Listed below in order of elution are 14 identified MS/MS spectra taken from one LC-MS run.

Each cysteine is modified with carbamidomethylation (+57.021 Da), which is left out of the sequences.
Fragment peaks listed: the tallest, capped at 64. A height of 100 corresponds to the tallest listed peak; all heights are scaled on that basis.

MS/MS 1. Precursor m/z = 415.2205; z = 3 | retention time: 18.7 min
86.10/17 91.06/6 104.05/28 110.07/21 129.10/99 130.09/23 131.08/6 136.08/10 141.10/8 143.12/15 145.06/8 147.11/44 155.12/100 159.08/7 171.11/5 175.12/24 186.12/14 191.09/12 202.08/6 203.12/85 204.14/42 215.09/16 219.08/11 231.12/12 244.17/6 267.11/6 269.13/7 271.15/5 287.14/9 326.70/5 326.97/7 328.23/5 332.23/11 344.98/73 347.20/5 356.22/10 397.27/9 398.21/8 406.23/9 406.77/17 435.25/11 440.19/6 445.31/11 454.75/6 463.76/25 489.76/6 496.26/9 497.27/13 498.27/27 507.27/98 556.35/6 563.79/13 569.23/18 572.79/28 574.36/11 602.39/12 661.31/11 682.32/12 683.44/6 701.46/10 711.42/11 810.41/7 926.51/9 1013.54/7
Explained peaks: 129.10 y1-H2O, 507.27 y10 2+, 203.12 a2, 147.11 y1, 204.14 y2, 104.05 M immonium, 572.79 y11 2+, 498.27 y10-H2O 2+, 463.76 y9 2+, 130.09 y1-NH3, 110.07 H immonium, 86.10 L/I immonium, 186.12 y2-H2O, 563.79 y11-H2O 2+, 191.09 internal MS-CO, 231.12 b2, 445.31 y4, 574.36 y5, 711.42 y6, 435.25 y8 2+, 219.08 internal MS, 332.23 y3, 356.22 y6 2+, 926.51 y9, 145.06 internal SG, 1013.54 y10, 159.08 internal GT, 202.08 internal SGG, 267.11 internal HE, 556.35 y5-H2O, 454.75 y9-H2O 2+, 131.08 internal GT-CO, 347.20 y6-H2O 2+
Best match: VMSGGTHELKGK
Confidence: 0.99
Theoretical neutral mass: 1242.6391 Da
Neutral mass: 1242.640 Da

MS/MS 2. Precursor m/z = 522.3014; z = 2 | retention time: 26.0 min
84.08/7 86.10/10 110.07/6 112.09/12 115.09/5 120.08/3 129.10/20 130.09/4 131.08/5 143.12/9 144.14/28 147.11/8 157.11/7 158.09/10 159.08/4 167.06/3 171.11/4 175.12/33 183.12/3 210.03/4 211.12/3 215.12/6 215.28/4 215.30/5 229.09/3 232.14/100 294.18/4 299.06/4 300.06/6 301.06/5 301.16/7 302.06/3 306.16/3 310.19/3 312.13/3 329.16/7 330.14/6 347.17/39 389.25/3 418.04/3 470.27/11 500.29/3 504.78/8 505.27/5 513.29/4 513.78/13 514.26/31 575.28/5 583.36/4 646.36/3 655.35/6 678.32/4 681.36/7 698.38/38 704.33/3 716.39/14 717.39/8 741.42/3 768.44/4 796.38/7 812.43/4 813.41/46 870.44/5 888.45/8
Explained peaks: 175.12 y1, 112.09 R-NH3 immonium, 158.09 y1-NH3, 86.10 L/I immonium, 143.12 a2, 717.39 y7, 157.11 y1-H2O, 655.35 b7, 171.11 b2, 513.29 precursor-H2O 2+, 768.44 b8, 500.29 y4-H2O, 310.19 b3-NH3, 389.25 y3, 646.36 y6
Best match: GLRAGAELTR
Confidence: 0.99
Theoretical neutral mass: 1042.5883 Da
Neutral mass: 1042.588 Da

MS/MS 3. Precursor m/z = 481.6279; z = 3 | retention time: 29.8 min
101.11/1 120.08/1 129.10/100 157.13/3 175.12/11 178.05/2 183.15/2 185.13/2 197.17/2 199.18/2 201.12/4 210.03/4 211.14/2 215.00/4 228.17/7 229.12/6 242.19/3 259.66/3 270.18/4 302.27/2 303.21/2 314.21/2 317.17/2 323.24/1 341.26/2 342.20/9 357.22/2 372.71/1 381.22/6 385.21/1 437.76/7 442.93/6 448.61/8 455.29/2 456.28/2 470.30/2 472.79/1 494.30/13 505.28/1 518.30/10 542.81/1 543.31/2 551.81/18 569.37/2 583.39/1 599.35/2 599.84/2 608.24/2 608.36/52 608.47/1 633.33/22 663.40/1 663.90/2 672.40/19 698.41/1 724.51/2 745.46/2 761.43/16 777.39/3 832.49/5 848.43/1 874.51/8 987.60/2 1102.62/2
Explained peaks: 608.36 y10 2+, 633.33 y5, 672.40 y11 2+, 551.81 y9 2+, 761.43 y6, 494.30 y8 2+, 175.12 y1, 518.30 y4, 342.20 internal IDI, 874.51 y7, 448.61 y11 3+, 437.76 y7 2+, 228.17 b2, 229.12 internal ID, 381.22 y6 2+, 201.12 internal ID-CO, 242.19 internal KI, 259.66 y4 2+, 1102.62 y9, 543.31 y9-NH3 2+, 341.26 b3, 987.60 y8, 569.37 b5, 470.30 internal KIDI, 663.90 y11-NH3 2+, 599.84 y10-NH3 2+, 317.17 y5 2+, 303.21 y2, 456.28 b4, 455.29 internal IDIL, 599.35 y10-H2O 2+, 211.14 b2-NH3, 357.22 internal KID, 101.11 K immonium, 542.81 y9-H2O 2+, 663.40 y11-H2O 2+, 323.24 b3-H2O, 372.71 y6-NH3 2+
Best match: VKIDILKDSQKR
Confidence: 0.99
Theoretical neutral mass: 1441.8617 Da
Neutral mass: 1441.862 Da

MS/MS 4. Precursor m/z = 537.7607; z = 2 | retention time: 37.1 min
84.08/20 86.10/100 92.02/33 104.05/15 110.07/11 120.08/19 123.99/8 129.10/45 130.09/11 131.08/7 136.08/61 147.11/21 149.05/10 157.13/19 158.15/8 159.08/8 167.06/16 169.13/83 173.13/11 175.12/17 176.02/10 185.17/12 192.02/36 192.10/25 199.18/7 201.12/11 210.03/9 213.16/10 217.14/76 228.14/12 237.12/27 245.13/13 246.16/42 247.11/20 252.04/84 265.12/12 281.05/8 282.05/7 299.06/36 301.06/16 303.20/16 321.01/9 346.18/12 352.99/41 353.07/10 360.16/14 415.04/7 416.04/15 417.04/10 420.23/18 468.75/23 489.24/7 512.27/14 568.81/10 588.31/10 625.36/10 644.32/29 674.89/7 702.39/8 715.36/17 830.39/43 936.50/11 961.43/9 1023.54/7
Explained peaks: 86.10 L/I immonium, 217.14 a2, 129.10 y1-H2O, 830.39 y8, 644.32 y6, 147.11 y1, 84.08 K-NH3 immonium, 715.36 y7, 303.20 y3, 104.05 M immonium, 360.16 b3, 245.13 b2, 130.09 y1-NH3, 961.43 y9
Best match: LMDAPEDGVK
Confidence: 0.99
Theoretical neutral mass: 1073.5063 Da
Neutral mass: 1073.507 Da

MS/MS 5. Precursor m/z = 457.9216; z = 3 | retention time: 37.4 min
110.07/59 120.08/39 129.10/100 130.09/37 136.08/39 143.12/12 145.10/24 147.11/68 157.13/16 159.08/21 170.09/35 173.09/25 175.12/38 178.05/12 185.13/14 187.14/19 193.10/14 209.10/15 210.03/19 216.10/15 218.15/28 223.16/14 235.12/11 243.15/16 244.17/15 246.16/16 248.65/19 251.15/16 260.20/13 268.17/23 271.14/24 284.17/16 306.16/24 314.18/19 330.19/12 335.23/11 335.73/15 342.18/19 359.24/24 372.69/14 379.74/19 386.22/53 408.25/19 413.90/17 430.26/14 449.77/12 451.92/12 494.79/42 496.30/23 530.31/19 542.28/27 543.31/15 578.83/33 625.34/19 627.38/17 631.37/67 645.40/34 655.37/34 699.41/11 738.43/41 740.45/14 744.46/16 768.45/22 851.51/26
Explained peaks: 110.07 H immonium, 386.22 y10 3+, 494.79 y8 2+, 738.43 y6, 175.12 y1, 578.83 y10 2+, 851.51 y7, 359.24 y3, 306.16 internal PAH, 496.30 y4, 625.34 y5, 248.65 y4 2+, 530.31 y9 2+, 246.16 y2, 216.10 b3, 451.92 precursor-H2O 3+
Best match: GGTPAHILEHIAR
Confidence: 0.99
Theoretical neutral mass: 1370.7419 Da
Neutral mass: 1370.743 Da

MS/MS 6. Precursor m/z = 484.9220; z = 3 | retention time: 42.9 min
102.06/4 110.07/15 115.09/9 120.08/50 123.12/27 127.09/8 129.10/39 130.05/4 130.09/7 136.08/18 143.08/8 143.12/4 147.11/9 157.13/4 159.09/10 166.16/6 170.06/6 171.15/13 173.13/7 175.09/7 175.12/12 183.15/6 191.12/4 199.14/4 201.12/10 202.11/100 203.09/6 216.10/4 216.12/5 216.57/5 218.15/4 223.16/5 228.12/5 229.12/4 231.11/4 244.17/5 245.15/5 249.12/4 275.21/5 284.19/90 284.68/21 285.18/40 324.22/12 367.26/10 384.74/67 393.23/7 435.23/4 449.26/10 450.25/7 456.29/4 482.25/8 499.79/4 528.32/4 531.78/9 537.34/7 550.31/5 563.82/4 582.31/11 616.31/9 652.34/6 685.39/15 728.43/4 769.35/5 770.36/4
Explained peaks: 120.08 F immonium, 175.12 y1, 582.31 y10 2+, 115.09 a2, 531.78 y9 2+, 482.25 y8 2+, 143.08 b2, 450.25 y8-CH4SO 2+, 550.31 y10-CH4SO 2+, 499.79 y9-CH4SO 2+, 102.06 E immonium
Best match: AAFTVLEEM[Oxidation]GAK[Methyl]R
Confidence: 0.90
Theoretical neutral mass: 1451.7443 Da
Neutral mass: 1451.744 Da

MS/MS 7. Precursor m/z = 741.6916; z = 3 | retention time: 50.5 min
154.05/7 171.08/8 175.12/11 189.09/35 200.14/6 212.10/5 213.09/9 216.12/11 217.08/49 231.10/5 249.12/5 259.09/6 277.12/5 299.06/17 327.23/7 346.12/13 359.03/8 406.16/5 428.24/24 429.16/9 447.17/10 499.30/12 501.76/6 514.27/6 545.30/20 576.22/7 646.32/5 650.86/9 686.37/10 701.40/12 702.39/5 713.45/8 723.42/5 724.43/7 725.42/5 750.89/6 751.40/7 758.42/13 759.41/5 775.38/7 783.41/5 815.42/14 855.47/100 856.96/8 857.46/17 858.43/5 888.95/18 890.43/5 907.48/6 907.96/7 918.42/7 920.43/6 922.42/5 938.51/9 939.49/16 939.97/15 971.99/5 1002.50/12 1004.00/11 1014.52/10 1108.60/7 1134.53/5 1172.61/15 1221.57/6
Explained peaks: 855.47 y9, 217.08 b2, 189.09 a2, 428.24 y9 2+, 545.30 y5, 888.95 y17 2+, 857.46 y17-CH4SO 2+ M+1, 1172.61 y12, 815.42 y16 2+, 758.42 y8, 346.12 b3, 1002.50 y10, 701.40 y7, 175.12 y1, 1004.00 y19 2+, 447.17 b4, 686.37 y14 2+, 429.16 b4-H2O, 213.09 internal ET-H2O, 650.86 y13 2+, 938.51 y10-CH4SO, 856.96 y17-CH4SO 2+, 1221.57 b11, 501.76 y10 2+, 750.89 y15 2+, 259.09 internal EE, 200.14 internal AK, 249.12 internal TF, 406.16 internal FEE, 277.12 internal FE, 212.10 internal PGG, 231.10 internal ET
Best match: SEETFEEAKGIM[Oxidation]PGGVSSPVR
Confidence: 0.99
Theoretical neutral mass: 2222.0525 Da
Neutral mass: 2222.053 Da

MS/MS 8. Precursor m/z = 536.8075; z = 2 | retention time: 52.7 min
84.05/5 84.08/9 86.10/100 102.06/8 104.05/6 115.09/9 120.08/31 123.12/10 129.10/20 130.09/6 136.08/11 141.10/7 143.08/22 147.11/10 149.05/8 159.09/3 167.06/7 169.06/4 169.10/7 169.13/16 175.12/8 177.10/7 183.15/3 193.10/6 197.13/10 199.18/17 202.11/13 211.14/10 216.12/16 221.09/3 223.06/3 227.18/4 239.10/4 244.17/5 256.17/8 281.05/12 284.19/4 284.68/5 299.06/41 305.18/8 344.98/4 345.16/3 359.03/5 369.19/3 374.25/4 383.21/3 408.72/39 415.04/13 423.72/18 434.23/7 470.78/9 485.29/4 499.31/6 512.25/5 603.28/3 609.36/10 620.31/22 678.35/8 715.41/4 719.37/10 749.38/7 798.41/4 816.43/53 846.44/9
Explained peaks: 86.10 L/I immonium, 120.08 F immonium, 129.10 y1-H2O, 423.72 y8 2+, 199.18 a2, 147.11 y1, 84.08 K-NH3 immonium, 846.44 y8, 102.06 E immonium, 678.35 y6, 749.38 y7, 130.09 y1-NH3, 84.05 E-H2O immonium, 244.17 y2, 227.18 b2, 603.28 internal PAFEAS
Best match: LIPAFEASPK
Confidence: 0.98
Theoretical neutral mass: 1071.5964 Da
Neutral mass: 1071.600 Da
Apparently also in the isolation window: AALPVWEGTK (2+, m/z 536.30): 143.08 b2, 256.17 b3, 305.18 y3, 434.23 y4, 620.31 y5, 719.37 y6, 816.43 y7

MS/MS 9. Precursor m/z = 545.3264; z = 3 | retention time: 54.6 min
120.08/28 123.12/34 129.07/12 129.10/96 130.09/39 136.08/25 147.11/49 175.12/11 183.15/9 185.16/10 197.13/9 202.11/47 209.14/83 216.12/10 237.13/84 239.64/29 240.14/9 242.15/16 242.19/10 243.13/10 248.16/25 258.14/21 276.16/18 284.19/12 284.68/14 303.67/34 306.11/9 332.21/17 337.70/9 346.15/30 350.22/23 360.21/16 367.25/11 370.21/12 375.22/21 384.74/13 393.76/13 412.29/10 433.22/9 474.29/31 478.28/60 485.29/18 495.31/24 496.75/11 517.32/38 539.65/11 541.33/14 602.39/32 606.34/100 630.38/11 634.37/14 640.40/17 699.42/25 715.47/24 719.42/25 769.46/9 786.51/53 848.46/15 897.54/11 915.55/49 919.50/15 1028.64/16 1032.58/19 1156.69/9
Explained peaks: 606.34 b5, 129.10 y1-H2O, 237.13 b2, 209.14 a2, 478.28 b4, 786.51 y7, 915.55 y8, 147.11 y1, 130.09 y1-NH3, 303.67 b5 2+, 602.39 y5, 474.29 y4, 239.64 b4 2+, 719.42 b6, 699.42 y12 2+, 715.47 y6, 350.22 b3, 375.22 y3, 258.14 y2-H2O, 1032.58 b9, 276.16 y2, 332.21 b3-H2O, 360.21 b6 2+, 242.15 internal LQ, 1028.64 y9, 919.50 b8, 848.46 b7, 634.37 y11-NH3 2+, 393.76 y7 2+, 370.21 internal LQQ, 630.38 b11 2+, 897.54 y8-H2O, 539.65 precursor-NH3 3+, 242.19 internal LK, 243.13 internal LE, 412.29 internal ALKV, 1156.69 y10
Best match: HVLQQLEALKVVEK
Confidence: 0.99
Theoretical neutral mass: 1632.9563 Da
Neutral mass: 1632.957 Da

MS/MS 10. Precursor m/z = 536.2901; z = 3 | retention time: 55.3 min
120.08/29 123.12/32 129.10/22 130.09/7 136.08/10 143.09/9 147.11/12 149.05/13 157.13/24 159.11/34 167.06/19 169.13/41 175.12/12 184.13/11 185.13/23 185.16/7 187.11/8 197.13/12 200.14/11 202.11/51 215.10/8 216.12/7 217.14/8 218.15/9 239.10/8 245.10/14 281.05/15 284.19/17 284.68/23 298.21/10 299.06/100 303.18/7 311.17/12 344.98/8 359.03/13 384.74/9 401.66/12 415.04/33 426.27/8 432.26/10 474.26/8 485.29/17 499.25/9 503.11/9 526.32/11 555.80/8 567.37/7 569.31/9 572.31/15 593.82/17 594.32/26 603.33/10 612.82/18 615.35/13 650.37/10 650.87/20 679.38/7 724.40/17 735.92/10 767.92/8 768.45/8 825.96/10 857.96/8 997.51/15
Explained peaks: 159.11 a2, 612.82 y11 2+, 997.51 y9, 175.12 y1, 432.26 y4, 569.31 y5, 499.25 y9 2+, 555.80 y10 2+, 474.26 y13 3+, 187.11 b2
Best match: SVPVNLGEELHGSLR
Confidence: 0.90
Theoretical neutral mass: 1605.8475 Da
Neutral mass: 1605.848 Da

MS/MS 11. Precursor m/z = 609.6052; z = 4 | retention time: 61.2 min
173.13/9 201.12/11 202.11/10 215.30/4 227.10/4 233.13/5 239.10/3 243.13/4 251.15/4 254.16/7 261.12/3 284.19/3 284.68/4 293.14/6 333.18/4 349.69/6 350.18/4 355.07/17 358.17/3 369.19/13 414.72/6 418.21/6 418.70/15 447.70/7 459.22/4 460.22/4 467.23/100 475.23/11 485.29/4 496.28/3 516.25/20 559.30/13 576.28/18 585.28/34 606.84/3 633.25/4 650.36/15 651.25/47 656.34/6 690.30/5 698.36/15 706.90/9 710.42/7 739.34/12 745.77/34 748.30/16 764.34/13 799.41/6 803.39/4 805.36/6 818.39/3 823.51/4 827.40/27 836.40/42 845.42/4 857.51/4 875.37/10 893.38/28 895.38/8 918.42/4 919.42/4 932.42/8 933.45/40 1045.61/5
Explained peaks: 745.77 y20 3+, 650.36 y12 2+, 201.12 b2, 706.90 y13 2+, 173.13 a2, 333.18 y3, 284.19 b5 2+, 606.84 y11 2+
Best match: VTPLRTEIIISATRPQNVLGEK
Confidence: 0.90
Theoretical neutral mass: 2434.3908 Da
Neutral mass: 2434.392 Da

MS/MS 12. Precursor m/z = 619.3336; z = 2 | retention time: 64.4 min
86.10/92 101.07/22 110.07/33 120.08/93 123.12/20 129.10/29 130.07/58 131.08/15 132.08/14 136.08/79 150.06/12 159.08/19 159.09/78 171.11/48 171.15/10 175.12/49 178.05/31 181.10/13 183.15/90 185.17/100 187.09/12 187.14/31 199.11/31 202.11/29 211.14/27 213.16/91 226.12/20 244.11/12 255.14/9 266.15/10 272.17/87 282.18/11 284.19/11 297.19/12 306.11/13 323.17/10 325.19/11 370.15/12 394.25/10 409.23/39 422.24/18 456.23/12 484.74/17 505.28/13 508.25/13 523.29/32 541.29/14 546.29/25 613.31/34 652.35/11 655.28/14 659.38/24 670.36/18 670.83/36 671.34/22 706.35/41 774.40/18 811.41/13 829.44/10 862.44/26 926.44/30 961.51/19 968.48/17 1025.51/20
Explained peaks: 185.17 a2, 120.08 F immonium, 86.10 L/I immonium, 213.16 b2, 175.12 y1, 926.44 y8, 862.44 y8-CH4SO, 1025.51 y9, 961.51 y9-CH4SO, 655.28 y5, 508.25 y4
Best match: VLVGTLM[Oxidation]AFDR
Confidence: 0.99
Theoretical neutral mass: 1236.6536 Da
Neutral mass: 1236.653 Da

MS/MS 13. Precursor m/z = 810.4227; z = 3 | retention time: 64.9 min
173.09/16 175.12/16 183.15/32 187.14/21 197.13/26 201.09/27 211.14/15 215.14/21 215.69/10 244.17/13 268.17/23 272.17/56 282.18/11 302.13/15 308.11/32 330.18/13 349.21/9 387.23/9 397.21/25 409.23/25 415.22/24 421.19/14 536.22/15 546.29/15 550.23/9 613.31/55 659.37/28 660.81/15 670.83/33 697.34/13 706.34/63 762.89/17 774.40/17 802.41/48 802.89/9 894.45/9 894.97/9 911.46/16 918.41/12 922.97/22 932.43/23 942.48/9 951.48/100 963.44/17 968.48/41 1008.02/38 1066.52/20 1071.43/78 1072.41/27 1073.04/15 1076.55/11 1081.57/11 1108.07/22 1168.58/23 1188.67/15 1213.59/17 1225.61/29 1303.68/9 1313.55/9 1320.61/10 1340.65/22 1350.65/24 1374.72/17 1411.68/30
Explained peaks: 951.48 y18 2+, 1008.02 y19 2+, 197.13 b2-H2O, 397.21 b4-H2O, 415.22 b4, 268.17 b3-H2O, 922.97 y17 2+, 1108.07 y21 2+, 187.14 a2, 215.14 b2, 1374.72 y12, 911.46 b18-NH3 2+, 302.13 internal TAE, 1188.67 y10, 387.23 a4, 1303.68 y11, 942.48 y18-H2O 2+, 894.45 y16 2+, 349.21 y3
Best match: LTAELGGGNEIADLEAQRIETTK
Confidence: 0.90
Theoretical neutral mass: 2428.2445 Da
Neutral mass: 2428.246 Da

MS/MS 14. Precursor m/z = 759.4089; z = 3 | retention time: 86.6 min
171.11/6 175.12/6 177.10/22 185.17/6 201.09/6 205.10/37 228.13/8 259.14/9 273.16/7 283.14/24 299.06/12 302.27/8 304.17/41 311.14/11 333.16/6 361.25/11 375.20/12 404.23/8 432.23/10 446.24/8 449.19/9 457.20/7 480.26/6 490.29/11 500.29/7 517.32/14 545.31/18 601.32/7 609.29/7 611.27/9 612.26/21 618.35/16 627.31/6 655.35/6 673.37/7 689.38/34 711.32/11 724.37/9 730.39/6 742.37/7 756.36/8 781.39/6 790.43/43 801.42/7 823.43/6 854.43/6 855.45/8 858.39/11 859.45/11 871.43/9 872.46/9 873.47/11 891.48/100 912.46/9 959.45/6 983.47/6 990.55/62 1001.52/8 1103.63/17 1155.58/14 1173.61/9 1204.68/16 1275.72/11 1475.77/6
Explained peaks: 891.48 y8, 990.55 y9, 790.43 y7, 304.17 b3, 205.10 b2, 689.38 y6, 177.10 a2, 545.31 b6, 1103.63 y10, 618.35 y5, 1204.68 y11, 517.32 a6, 1155.58 b14-H2O, 375.20 b4, 490.29 y4, 1275.72 y12, 873.47 y8-H2O, 361.25 y3, 432.23 b5, 872.46 b11, 228.13 internal VAG, 446.24 y8 2+, 1001.52 b12, 404.23 a5, 801.42 b10, 601.32 y5-NH3, 673.37 b8, 171.11 internal VA, 201.09 internal AE, 655.35 b8-H2O, 730.39 b9
Best match: GFVAGLGAGAAEATLVTTAQETIK
Confidence: 0.99
Theoretical neutral mass: 2275.2060 Da
Neutral mass: 2275.205 Da

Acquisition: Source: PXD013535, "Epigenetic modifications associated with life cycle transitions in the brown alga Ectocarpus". The biological source of the sample is Ectocarpus siliculosus. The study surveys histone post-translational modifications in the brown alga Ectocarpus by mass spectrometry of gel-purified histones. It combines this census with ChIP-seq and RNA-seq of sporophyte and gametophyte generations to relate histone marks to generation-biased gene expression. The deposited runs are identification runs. Experimental condition: strain: Ec32; material: histones from isolated nuclei; extract: acid-extracted histones, SDS-PAGE gel band, protease digest. Cleaved with trypsin. Spectra were recorded on Q Exactive HF-X using HCD fragmentation.